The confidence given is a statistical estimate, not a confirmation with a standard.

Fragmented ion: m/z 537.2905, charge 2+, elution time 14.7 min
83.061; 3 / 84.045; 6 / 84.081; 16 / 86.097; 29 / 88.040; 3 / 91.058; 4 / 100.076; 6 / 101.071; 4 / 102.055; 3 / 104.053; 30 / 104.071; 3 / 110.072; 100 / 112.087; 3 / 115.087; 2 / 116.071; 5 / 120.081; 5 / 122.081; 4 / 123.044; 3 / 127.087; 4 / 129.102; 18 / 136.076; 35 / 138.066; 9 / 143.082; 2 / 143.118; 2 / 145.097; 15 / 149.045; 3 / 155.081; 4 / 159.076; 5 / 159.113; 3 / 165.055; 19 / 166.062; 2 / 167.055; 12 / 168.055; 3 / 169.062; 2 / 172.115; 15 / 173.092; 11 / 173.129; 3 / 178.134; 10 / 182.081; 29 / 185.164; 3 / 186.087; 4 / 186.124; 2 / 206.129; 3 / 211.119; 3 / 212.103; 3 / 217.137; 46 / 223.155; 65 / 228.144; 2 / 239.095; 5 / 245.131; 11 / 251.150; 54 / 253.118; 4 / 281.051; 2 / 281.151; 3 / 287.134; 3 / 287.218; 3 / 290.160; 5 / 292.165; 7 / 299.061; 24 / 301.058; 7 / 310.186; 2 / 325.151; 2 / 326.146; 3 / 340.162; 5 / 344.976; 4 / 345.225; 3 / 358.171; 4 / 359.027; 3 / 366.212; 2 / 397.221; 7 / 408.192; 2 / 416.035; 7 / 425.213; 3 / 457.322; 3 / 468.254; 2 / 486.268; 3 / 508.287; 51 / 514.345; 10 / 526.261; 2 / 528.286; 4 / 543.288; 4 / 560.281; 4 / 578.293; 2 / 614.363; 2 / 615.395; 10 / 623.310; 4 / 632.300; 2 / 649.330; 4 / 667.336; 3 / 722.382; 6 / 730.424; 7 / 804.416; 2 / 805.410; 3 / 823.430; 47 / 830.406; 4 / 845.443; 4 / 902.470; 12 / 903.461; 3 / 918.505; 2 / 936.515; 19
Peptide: HLTVDARVY (99%)
Mods: none
Molecular formula: C48H76N14O14
Mass error: -0.1 ppm
Protein: ADP-sugar pyrophosphatase (NUDT5, Q9UKK9)
Residues: 190-198
Protein's organism: Homo sapiens
Residues the ladder does not order: A6-R7
Matched peaks:
- 182.081: y1
- 281.151: y2
- 508.287: y4
- 623.310: y5
- 722.382: y6
- 823.430: y7
- 936.515: y8
- 251.150: b2
- 397.221: b7^2
- 918.505: y8-H2O
- 223.155: a2
- 528.286: precursor-H2O^2
- 228.144: internal AR
- 86.097: imm(L/I)
- 88.040: imm(D)
- 110.072: imm(H)
- 112.087: imm(R-NH3)
- 136.076: imm(Y)

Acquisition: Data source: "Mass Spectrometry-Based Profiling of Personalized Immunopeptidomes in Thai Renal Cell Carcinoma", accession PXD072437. organism=Homo sapiens. The sample: material: kidney tumour tissue; clinical group: renal cell carcinoma; extract: HLA class I immunopeptides (W6/32 immunoprecipitation); fraction: 1. Keep in mind that nobody digested this sample with a protease before measuring it. Source instrument: Q Exactive HF.